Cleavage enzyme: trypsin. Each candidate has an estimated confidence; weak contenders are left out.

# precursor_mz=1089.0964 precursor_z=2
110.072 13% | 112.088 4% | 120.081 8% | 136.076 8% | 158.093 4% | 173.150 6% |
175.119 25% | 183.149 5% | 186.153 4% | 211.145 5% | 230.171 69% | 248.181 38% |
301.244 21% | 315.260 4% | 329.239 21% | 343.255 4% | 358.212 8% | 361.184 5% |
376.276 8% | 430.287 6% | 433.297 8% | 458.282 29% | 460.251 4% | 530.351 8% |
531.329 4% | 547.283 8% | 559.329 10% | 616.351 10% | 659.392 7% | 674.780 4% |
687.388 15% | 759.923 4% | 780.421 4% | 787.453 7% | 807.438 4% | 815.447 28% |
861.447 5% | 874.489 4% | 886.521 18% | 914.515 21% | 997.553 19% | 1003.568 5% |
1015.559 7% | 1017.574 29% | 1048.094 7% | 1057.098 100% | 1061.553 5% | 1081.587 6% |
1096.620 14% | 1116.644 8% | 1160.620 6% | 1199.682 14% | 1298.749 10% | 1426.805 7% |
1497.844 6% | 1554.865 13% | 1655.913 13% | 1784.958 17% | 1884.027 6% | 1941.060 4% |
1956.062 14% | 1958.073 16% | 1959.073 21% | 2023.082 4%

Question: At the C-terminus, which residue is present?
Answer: Arginine (R).

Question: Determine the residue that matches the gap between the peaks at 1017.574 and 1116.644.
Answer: Delta = 99.070; match: valine (V) (residue mass 99.068).

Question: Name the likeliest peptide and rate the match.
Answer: [TMT6plex]-VETGAQVM[Oxidation]VPLFISVGER
Match probability: 99%
Lower-ranked matches: n/a

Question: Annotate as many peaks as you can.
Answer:
- precursor-CH4SO++, 1057.098
- tag ion, 230.171
- y9, 1017.574
- b2, 458.282
- b6, 815.447
- y1, 175.119
- b7, 914.515
- a1, 301.244
- b1, 329.239
- b8-CH4SO, 997.553
- a7, 886.521
- y17-CH4SO, 1784.958
- b5, 687.388
- b9-CH4SO, 1096.620
- y11-CH4SO, 1199.682
- y16-CH4SO, 1655.913
- y15-CH4SO, 1554.865
- y12-CH4SO, 1298.749
- b4, 616.351
- b3, 559.329
- y5, 547.283
- y10, 1116.644
- internal-PLF, 358.212
- imm. F, 120.081
- a6, 787.453
- y13-CH4SO, 1426.805
- a5, 659.392
- b9, 1160.620
- y14-CH4SO, 1497.844
- a2, 430.287
- b8, 1061.553
- y3, 361.184
- y4, 460.251
- imm. R-NH3, 112.088
- a3, 531.329
- y7, 807.438
- y1-NH3, 158.093

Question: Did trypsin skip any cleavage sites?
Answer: The peptide contains none.